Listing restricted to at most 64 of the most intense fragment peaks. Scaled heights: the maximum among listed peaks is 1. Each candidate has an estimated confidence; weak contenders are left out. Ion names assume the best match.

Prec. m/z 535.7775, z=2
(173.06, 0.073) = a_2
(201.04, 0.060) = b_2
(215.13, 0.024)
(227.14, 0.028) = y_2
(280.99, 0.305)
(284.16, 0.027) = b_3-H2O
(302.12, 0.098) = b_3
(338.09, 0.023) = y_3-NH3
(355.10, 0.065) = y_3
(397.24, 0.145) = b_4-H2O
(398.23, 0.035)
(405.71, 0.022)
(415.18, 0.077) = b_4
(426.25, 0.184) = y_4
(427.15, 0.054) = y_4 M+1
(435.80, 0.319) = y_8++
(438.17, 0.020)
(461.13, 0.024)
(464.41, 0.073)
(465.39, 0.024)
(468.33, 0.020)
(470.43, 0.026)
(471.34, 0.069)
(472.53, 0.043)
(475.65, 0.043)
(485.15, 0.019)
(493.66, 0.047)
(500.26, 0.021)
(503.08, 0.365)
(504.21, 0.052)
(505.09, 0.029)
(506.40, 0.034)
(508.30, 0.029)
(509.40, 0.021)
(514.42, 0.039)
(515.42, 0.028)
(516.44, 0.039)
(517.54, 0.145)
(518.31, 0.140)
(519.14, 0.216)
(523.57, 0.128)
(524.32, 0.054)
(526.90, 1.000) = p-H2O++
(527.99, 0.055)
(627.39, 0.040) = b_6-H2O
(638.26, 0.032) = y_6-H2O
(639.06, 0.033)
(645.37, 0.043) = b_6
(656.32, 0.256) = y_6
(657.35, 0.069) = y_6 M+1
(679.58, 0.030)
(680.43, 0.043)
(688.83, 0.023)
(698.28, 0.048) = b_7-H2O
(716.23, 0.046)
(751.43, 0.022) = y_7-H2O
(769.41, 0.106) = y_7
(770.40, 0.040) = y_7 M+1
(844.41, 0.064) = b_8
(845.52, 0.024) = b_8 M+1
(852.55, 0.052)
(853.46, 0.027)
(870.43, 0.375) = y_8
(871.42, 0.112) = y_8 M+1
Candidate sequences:
* SITLETAQAH, 99%
PTMs: none
Calculated mass: 1069.5404 Da
Precursor mass error: +0.1 ppm
Bonds covered: 6 of 9
Measured neutral mass: 1069.540 Da
Cleavage: one end was not made by the enzyme
Residues whose order the peaks leave open: S1-I2, E5-T6, A9-H10

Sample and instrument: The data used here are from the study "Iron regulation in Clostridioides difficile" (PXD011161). The biological source of the sample is Clostridioides difficile 050-P50-2011. The peptides come from proteins digested with trypsin. The instrument was LTQ Orbitrap Elite, and the fragmentation method was CID. Low-resolution MS/MS; allow 0.5 m/z on fragment masses.